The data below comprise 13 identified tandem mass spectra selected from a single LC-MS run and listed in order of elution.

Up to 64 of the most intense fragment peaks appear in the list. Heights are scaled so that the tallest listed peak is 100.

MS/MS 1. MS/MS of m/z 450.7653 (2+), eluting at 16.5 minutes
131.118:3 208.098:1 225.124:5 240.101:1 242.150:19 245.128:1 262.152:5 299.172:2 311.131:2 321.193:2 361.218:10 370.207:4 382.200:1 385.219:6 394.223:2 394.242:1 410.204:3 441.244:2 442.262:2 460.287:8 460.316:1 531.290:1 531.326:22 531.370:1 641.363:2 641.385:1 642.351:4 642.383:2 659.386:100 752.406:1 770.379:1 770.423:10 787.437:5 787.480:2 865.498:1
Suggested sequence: IQQAVVSR (0.99)
Chemical formula: C38H69N13O12
Measured neutral mass: 899.516 Da
Assignments:
| m/z | ion |
|---|---|
| 262.152 | y2 |
| 361.218 | y3 |
| 460.287 | y4 |
| 531.326 | y5 |
| 659.386 | y6 |
| 787.437 | y7 |
| 394.223 | y7^2+ |
| 242.150 | b2 |
| 370.207 | b3 |
| 441.244 | b4 |
| 245.128 | y2-17 |
| 641.363 | y6-18 |
| 642.351 | y6-17 |
| 321.193 | y6-18^2+ |
| 770.423 | y7-17 |
| 385.219 | y7-18^2+ |
| 225.124 | b2-17 |
| 299.172 | int(QAV) |

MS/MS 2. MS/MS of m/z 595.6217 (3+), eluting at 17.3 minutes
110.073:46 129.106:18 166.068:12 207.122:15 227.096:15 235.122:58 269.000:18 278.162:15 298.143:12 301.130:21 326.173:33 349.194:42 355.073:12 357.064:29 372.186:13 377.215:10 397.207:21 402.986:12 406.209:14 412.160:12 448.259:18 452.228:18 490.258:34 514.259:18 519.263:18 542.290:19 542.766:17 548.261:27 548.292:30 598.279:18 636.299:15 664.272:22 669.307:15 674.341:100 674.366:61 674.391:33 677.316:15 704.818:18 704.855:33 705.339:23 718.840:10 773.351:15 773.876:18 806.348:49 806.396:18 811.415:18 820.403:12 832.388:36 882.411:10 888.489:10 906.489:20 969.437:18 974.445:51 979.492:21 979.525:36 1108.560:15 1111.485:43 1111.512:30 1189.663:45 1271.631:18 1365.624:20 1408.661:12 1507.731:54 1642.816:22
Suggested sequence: AAPHHYEPAHPEVAMK (0.99)
Chemical formula: C80H117N23O22S
Measured neutral mass: 1783.843 Da
Assignments:
| m/z | ion |
|---|---|
| 349.194 | y3 |
| 448.259 | y4 |
| 674.366 | y6 |
| 811.415 | y7 |
| 406.209 | y7^2+ |
| 979.492 | y9 |
| 490.258 | y9^2+ |
| 1108.560 | y10 |
| 1271.631 | y11 |
| 636.299 | y11^2+ |
| 1408.661 | y12 |
| 514.259 | b5 |
| 677.316 | b6 |
| 806.348 | b7 |
| 974.445 | b9 |
| 1111.512 | b10 |
| 669.307 | b12^2+ |
| 718.840 | b13^2+ |
| 1507.731 | b14 |
| 397.207 | y7-18^2+ |
| 298.143 | int(EPA) |
| 326.173 | int(PEV) |
| 110.073 | imm(H) |

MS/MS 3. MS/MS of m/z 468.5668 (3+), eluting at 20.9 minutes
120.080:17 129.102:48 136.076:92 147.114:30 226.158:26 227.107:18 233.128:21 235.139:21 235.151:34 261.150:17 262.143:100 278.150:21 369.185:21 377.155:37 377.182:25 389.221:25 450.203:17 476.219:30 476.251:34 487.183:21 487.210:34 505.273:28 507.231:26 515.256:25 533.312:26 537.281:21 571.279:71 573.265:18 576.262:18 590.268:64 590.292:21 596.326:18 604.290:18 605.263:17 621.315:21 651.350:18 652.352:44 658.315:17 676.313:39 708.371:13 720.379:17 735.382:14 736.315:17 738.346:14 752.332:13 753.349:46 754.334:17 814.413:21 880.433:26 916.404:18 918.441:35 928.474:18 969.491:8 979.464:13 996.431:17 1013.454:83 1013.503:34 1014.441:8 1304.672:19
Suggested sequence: YVKPYYNVDDK (0.99)
Chemical formula: C66H94N14O20
Measured neutral mass: 1402.679 Da
Assignments:
| m/z | ion |
|---|---|
| 147.114 | y1 |
| 262.143 | y2 |
| 590.268 | y5 |
| 753.349 | y6 |
| 916.404 | y7 |
| 1013.454 | y8 |
| 507.231 | y8^2+ |
| 571.279 | y9^2+ |
| 651.350 | b5 |
| 814.413 | b6 |
| 928.474 | b7 |
| 129.102 | y1-18 |
| 736.315 | y6-17 |
| 996.431 | y8-17 |
| 235.139 | a2 |
| 377.182 | int(YNV) |
| 389.221 | int(KPY) |
| 136.076 | imm(Y) |

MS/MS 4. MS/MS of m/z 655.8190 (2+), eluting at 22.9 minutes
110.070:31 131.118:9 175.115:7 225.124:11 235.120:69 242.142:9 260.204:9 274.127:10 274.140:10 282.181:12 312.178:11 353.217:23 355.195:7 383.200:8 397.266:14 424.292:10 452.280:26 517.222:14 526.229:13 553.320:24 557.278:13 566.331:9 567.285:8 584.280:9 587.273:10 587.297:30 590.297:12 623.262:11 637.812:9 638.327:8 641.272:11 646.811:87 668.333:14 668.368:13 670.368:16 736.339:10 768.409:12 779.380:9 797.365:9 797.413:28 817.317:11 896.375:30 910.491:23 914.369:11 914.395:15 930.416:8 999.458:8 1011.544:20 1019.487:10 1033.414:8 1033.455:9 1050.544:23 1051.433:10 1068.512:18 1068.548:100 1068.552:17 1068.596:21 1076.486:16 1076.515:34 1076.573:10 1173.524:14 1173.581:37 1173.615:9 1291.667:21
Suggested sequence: HPGSFDIC(cam)HIK (0.99)
Chemical formula: C58H87N17O16S
Measured neutral mass: 1309.623 Da
Assignments:
| m/z | ion |
|---|---|
| 557.278 | y4 |
| 670.368 | y5 |
| 1019.487 | y8 |
| 1076.515 | y9 |
| 1173.581 | y10 |
| 587.297 | y10^2+ |
| 235.120 | b2 |
| 641.272 | b6 |
| 914.395 | b8 |
| 1051.433 | b9 |
| 526.229 | b9^2+ |
| 274.127 | b3-18 |
| 623.262 | b6-18 |
| 736.339 | b7-18 |
| 896.375 | b8-18 |
| 1033.414 | b9-18 |
| 517.222 | b9-18^2+ |
| 646.811 | precursor-18^2+ |
| 110.070 | imm(H) |

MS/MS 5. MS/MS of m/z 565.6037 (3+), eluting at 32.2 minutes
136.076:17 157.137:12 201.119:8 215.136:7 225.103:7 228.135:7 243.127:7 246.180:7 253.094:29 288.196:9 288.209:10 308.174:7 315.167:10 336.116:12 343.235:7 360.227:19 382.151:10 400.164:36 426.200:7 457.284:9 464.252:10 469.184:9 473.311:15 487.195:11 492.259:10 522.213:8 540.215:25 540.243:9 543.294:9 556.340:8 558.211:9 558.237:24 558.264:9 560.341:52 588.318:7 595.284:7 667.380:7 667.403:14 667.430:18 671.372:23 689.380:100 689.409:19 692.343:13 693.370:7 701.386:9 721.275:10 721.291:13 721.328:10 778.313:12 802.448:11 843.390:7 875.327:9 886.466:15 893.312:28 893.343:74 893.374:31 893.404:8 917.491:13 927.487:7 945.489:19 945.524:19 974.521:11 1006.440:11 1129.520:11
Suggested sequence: DHFGTYGDIESINVK (0.99)
Chemical formula: C75H111N19O26
Measured neutral mass: 1693.789 Da
Assignments:
| m/z | ion |
|---|---|
| 246.180 | y2 |
| 360.227 | y3 |
| 473.311 | y4 |
| 560.341 | y5 |
| 689.380 | y6 |
| 917.491 | y8 |
| 974.521 | y9 |
| 253.094 | b2 |
| 400.164 | b3 |
| 558.237 | b5 |
| 721.291 | b6 |
| 778.313 | b7 |
| 893.343 | b8 |
| 1006.440 | b9 |
| 671.372 | y6-18 |
| 382.151 | b3-18 |
| 540.215 | b5-18 |
| 875.327 | b8-18 |
| 228.135 | int(IN) |
| 315.167 | int(SIN) |
| 136.076 | imm(Y) |

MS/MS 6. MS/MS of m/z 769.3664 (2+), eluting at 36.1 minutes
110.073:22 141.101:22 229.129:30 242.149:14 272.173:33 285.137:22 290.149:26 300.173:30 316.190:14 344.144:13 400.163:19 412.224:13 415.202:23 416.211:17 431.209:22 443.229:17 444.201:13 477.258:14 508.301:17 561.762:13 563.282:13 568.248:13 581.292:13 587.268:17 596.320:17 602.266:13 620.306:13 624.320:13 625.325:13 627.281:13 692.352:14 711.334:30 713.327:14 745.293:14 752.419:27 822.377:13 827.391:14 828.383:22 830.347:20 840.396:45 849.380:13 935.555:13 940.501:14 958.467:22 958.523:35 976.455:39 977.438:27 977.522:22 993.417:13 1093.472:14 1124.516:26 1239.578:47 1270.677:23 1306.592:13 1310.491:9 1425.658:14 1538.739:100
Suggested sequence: LWDFHQSFAC(cam)VK (0.95)
Chemical formula: C72H100N18O18S
Measured neutral mass: 1536.718 Da
Assignments:
| m/z | ion |
|---|---|
| 477.258 | y4 |
| 624.320 | y5 |
| 976.455 | y8 |
| 300.173 | b2 |
| 415.202 | b3 |
| 827.391 | b6 |
| 822.377 | y7-17 |
| 958.467 | y8-18 |
| 272.173 | a2 |
| 110.073 | imm(H) |

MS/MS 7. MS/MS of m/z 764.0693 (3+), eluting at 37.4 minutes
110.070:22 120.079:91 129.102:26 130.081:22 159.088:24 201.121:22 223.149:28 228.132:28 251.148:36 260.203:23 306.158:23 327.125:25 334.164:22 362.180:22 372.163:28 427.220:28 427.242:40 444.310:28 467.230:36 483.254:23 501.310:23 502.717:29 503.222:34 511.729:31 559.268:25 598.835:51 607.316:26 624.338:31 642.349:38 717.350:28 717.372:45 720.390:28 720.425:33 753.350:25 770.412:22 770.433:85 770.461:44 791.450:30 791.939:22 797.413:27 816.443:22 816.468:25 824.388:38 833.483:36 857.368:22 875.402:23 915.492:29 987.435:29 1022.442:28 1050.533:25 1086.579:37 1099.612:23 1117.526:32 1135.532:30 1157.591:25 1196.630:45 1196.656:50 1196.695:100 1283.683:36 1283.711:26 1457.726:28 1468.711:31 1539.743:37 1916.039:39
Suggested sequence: HIEVQLLGDQAGNVVHLYER (0.99)
Chemical formula: C101H160N30O31
Measured neutral mass: 2289.186 Da
Assignments:
| m/z | ion |
|---|---|
| 467.230 | y3 |
| 717.372 | y5 |
| 816.443 | y6 |
| 915.492 | y7 |
| 1086.579 | y9 |
| 1157.591 | y10 |
| 1457.726 | y13 |
| 251.148 | b2 |
| 607.316 | b5 |
| 720.390 | b6 |
| 833.483 | b7 |
| 362.180 | b3-18 |
| 816.468 | b7-17 |
| 110.070 | imm(H) |

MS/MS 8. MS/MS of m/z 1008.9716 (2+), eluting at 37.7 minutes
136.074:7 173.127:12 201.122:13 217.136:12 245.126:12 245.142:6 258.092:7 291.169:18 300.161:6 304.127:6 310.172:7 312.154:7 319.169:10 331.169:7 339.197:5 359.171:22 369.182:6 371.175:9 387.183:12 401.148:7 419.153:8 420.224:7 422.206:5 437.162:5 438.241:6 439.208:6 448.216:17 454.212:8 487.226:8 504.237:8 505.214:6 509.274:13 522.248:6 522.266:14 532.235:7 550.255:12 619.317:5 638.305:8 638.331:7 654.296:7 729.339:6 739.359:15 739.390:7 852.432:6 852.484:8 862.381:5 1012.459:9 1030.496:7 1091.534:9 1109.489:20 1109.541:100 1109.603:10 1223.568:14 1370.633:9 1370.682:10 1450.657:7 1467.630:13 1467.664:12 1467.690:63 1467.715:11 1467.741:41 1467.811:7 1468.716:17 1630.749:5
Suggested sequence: SLEGYPFNPC(cam)LTEAQYK (0.99)
Chemical formula: C91H133N21O29S
Measured neutral mass: 2015.929 Da
Assignments:
| m/z | ion |
|---|---|
| 310.172 | y2 |
| 438.241 | y3 |
| 509.274 | y4 |
| 638.305 | y5 |
| 739.359 | y6 |
| 852.432 | y7 |
| 1012.459 | y8 |
| 1109.541 | y9 |
| 1223.568 | y10 |
| 1370.633 | y11 |
| 1467.690 | y12 |
| 1630.749 | y13 |
| 201.122 | b2 |
| 387.183 | b4 |
| 550.255 | b5 |
| 420.224 | y3-18 |
| 1091.534 | y9-18 |
| 1450.657 | y12-17 |
| 312.154 | b3-18 |
| 369.182 | b4-18 |
| 532.235 | b5-18 |
| 173.127 | a2 |
| 245.126 | int(PF) |
| 258.092 | int(PC(cam)) |
| 359.171 | int(PFN) |
| 371.175 | int(PC(cam)L) |
| 729.339 | int(PFNPC(cam)L) |
| 136.074 | imm(Y) |

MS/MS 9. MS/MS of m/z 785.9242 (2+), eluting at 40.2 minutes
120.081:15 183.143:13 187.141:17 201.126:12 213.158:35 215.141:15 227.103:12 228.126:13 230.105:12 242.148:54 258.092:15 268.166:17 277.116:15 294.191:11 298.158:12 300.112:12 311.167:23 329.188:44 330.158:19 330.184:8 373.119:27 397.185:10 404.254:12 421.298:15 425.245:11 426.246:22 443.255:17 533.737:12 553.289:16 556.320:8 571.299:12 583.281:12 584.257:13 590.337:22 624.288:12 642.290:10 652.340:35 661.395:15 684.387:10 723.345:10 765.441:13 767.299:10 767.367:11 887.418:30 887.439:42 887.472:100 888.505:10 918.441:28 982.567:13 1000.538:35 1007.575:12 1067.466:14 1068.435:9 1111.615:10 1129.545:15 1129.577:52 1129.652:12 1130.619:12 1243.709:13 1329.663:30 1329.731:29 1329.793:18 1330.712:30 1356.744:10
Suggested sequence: LQSIEIPDAWGTIK (0.85)
Chemical formula: C72H115N17O22
Measured neutral mass: 1569.834 Da
Assignments:
| m/z | ion |
|---|---|
| 887.472 | y8 |
| 1000.538 | y9 |
| 1129.577 | y10 |
| 1329.731 | y12 |
| 242.148 | b2 |
| 329.188 | b3 |
| 571.299 | b5 |
| 684.387 | b6 |
| 311.167 | b3-18 |
| 425.245 | b4-17 |
| 553.289 | b5-18 |

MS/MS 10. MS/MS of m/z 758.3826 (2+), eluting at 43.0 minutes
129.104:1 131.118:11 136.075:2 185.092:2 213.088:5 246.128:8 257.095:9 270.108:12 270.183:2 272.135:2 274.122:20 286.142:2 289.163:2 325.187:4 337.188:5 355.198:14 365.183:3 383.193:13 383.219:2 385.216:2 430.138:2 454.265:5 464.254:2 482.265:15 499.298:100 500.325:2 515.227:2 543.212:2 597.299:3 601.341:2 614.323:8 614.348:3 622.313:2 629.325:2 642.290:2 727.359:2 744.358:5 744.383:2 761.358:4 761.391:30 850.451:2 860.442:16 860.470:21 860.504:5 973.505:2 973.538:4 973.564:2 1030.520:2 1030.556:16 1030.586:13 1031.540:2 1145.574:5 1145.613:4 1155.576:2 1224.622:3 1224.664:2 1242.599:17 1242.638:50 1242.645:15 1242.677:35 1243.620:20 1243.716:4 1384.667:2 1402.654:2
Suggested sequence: LC(cam)PDGLVFDPLNR (0.99)
Chemical formula: C67H106N18O20S
Measured neutral mass: 1514.751 Da
Assignments:
| m/z | ion |
|---|---|
| 289.163 | y2 |
| 499.298 | y4 |
| 614.323 | y5 |
| 761.391 | y6 |
| 860.470 | y7 |
| 973.538 | y8 |
| 1030.556 | y9 |
| 1145.613 | y10 |
| 1242.645 | y11 |
| 1402.654 | y12 |
| 274.122 | b2 |
| 272.135 | y2-17 |
| 385.216 | y3-17 |
| 482.265 | y4-17 |
| 597.299 | y5-17 |
| 744.358 | y6-17 |
| 1224.622 | y11-18 |
| 1384.667 | y12-18 |
| 246.128 | a2 |
| 185.092 | int(PD-28) |
| 213.088 | int(PD) |
| 270.108 | int(PDG) |
| 270.183 | int(GLV) |
| 286.142 | int(DGL) |
| 325.187 | int(PLN) |
| 383.193 | int(PDGL) |
| 430.138 | int(C(cam)PDG) |
| 629.325 | int(PDGLVF) |

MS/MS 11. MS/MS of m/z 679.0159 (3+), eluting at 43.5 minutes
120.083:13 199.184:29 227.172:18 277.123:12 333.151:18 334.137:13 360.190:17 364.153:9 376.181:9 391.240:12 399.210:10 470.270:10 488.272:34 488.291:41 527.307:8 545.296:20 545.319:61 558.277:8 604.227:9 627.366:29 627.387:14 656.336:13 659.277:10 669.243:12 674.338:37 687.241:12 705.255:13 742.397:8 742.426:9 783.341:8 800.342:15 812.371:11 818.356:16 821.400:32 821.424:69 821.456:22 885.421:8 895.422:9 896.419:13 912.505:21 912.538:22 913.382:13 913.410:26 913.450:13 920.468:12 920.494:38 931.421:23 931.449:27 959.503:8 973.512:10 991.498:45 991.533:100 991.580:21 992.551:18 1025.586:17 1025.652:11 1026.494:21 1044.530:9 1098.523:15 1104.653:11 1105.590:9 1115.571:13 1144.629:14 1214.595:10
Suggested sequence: LITGSEDNTIAVFEGPPFK (0.90)
Chemical formula: C93H143N21O30
Measured neutral mass: 2034.026 Da
Assignments:
| m/z | ion |
|---|---|
| 391.240 | y3 |
| 488.291 | y4 |
| 545.319 | y5 |
| 821.424 | y7 |
| 920.494 | y8 |
| 991.533 | y9 |
| 931.449 | b9 |
| 1044.530 | b10 |
| 1115.571 | b11 |
| 656.336 | y6-18 |
| 973.512 | y9-18 |
| 896.419 | y17-17^2+ |
| 812.371 | b8-18 |
| 913.450 | b9-18 |
| 1098.523 | b11-17 |
| 199.184 | a2 |
| 277.123 | int(FE) |
| 120.083 | imm(F) |

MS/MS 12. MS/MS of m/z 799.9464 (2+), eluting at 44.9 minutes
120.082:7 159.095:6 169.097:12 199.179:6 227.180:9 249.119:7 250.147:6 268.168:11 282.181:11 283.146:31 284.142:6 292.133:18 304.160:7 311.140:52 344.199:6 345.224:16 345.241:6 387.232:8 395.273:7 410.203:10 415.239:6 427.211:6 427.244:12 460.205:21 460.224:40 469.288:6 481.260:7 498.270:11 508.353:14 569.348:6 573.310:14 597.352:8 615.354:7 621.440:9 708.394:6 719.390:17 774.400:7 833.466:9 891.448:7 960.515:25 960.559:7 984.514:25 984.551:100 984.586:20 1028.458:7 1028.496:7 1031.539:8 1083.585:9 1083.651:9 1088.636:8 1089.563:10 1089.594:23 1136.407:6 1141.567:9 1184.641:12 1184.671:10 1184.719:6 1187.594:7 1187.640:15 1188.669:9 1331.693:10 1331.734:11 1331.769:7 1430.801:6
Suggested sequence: APVFTVPLSNIDGLR (0.90)
Chemical formula: C73H119N19O21
Measured neutral mass: 1597.878 Da
Assignments:
| m/z | ion |
|---|---|
| 345.224 | y3 |
| 774.400 | y7 |
| 984.551 | y9 |
| 1184.671 | y11 |
| 1331.734 | y12 |
| 1430.801 | y13 |
| 169.097 | b2 |
| 268.168 | b3 |
| 415.239 | b4 |
| 615.354 | b6 |
| 498.270 | b5-18 |
| 344.199 | int(PVF) |
| 120.082 | imm(F) |

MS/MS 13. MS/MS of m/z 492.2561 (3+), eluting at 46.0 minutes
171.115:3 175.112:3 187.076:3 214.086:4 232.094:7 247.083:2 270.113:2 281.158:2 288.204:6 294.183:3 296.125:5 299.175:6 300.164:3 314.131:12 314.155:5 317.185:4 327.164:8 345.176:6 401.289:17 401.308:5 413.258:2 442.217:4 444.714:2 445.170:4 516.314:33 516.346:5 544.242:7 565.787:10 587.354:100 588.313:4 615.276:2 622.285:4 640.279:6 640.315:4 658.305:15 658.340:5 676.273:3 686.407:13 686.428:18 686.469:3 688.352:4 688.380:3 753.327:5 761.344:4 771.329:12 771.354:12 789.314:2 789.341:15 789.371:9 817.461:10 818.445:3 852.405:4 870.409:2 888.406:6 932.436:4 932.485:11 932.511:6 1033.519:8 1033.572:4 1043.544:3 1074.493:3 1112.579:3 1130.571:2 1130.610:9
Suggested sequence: SGSIPTDMVADILR (0.99)
Chemical formula: C62H107N17O22S
Measured neutral mass: 1473.746 Da
Assignments:
| m/z | ion |
|---|---|
| 288.204 | y2 |
| 401.289 | y3 |
| 516.314 | y4 |
| 587.354 | y5 |
| 294.183 | y5^2+ |
| 686.428 | y6 |
| 817.461 | y7 |
| 932.485 | y8 |
| 1033.519 | y9 |
| 1130.571 | y10 |
| 565.787 | y10^2+ |
| 232.094 | b3 |
| 345.176 | b4 |
| 658.305 | b7 |
| 789.341 | b8 |
| 888.406 | b9 |
| 1074.493 | b11 |
| 1112.579 | y10-18 |
| 214.086 | b3-18 |
| 327.164 | b4-18 |
| 771.329 | b8-18 |
| 870.409 | b9-18 |
| 544.242 | int(PTDMV) |
| 615.276 | int(PTDMVA) |

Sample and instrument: Conditions of this sample: organism: Vespa mandarinia; material: venom sac (female wasp); extract: acetone-precipitated protein, SDS-PAGE in-gel tryptic digest. The protease used was trypsin. Instrument: TripleTOF 5600+.